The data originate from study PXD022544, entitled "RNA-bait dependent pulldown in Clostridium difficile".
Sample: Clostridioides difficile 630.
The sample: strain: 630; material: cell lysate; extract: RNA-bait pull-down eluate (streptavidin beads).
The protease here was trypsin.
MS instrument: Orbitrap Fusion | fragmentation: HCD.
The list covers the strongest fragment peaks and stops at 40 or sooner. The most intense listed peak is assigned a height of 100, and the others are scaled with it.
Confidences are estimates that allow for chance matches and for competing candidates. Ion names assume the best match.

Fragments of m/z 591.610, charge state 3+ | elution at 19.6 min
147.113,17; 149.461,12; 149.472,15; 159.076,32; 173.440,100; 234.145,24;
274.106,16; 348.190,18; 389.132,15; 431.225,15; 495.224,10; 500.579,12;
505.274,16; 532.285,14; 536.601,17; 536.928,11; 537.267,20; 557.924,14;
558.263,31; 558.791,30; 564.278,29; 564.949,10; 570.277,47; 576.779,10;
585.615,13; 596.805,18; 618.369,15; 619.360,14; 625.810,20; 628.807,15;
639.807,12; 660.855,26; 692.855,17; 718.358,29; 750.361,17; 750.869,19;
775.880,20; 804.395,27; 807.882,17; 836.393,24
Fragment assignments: 147.113 (y1+ +K); 234.145 (y2+ +S); 348.190 (y3+ +N); 495.224 (y4+ +M[+15.9949]); 564.278 (y9++); 628.807 (y10++ +E); 692.855 (y11++ +K); 750.361 (y12++ +D); 500.579 (y12+++); 807.882 (y13++ +D); 836.393 (y14++ +G); 159.076 (b2+ +TG); 274.106 (b3+ +D); 389.132 (b4+ +D); 639.807 (b11++); 431.225 (y4-CH4SO+); 532.285 (y9-CH4SO++); 596.805 (y10-CH4SO++); 660.855 (y11-CH4SO++); 775.880 (y13-CH4SO++); 804.395 (y14-CH4SO++); 570.277 (precursor-CH4SO+++); 585.615 (precursor-H2O+++); 750.869 (y12++ M+1)
Call: TGDDKEVRDYVM[+15.9949]NSK [confident]
Calculated monoisotopic mass: 1771.8047 Da; Protein: Nucleotide-binding protein CD630_34000 (CD630_34000, Q180P8); Observed mass: 1771.808 Da